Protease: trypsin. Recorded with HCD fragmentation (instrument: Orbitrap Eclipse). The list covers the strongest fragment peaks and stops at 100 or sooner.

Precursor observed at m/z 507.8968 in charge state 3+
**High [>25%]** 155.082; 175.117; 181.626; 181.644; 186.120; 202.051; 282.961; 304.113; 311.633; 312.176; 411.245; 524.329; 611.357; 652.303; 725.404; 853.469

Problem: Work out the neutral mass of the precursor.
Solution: 1520.669 Da, from (m/z − 1.00728) × 3.

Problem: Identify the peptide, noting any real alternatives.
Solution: AM(+15.99)STDM(+15.99)QNSIVHR (confidence 99%)

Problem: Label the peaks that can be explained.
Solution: 411.245 = y3, 611.357 = y5, 652.303 = y11^2, 725.404 = y6, 312.176 = y2, 175.117 = y1, 524.329 = y4, 853.469 = y7, 155.082 = b2-CH4SO, 304.113 = int(STD)